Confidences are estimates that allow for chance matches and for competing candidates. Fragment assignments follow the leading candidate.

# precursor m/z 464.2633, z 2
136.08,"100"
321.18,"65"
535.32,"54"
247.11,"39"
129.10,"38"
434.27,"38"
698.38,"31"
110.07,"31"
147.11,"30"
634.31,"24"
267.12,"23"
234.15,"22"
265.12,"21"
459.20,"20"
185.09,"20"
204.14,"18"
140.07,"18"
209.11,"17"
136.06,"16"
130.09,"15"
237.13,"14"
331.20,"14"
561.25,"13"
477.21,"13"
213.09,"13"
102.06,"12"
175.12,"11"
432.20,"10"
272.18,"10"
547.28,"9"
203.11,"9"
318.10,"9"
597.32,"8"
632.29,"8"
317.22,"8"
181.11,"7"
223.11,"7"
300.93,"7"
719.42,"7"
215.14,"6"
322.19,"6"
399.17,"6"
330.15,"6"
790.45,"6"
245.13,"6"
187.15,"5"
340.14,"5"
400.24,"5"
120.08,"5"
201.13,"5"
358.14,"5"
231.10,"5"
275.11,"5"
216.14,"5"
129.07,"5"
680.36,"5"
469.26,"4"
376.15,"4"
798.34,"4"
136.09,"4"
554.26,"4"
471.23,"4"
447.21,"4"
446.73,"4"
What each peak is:
| m/z | ion |
|---|---|
| 110.07 | H immonium |
| 120.08 | F immonium |
| 129.10 | y1-H2O |
| 130.09 | y1-NH3 |
| 147.11 | y1 |
| 181.11 | a2 |
| 209.11 | b2 |
| 216.14 | y2-H2O |
| 234.15 | y2 |
| 322.19 | b3 |
| 331.20 | y3 |
| 469.26 | b4 |
| 597.32 | b5 |
| 719.42 | y6 |
| 790.45 | y7 |
Proposed sequence: HAIFQPSK, secure
PTMs: none
Monoisotopic mass: 926.4974 Da
Precursor mass error: +15.8 ppm
Backbone bonds with an ion: 7 of 7
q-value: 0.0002
Source protein: SNF2 helicase associated domain-containing protein (RAK27_05720, A0AAW9JRB4)
Residues: 312-319
Species: Carnobacterium maltaromaticum
Precursor neutral mass: 926.512 Da

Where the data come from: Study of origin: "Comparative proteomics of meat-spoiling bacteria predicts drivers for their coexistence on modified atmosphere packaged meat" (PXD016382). Conditions of this sample: material: bacterial cells; medium: meat simulation medium; time: exponential growth phase. Protein cleavage by trypsin. Tandem mass spectra were obtained on Q Exactive HF-X by means of HCD fragmentation.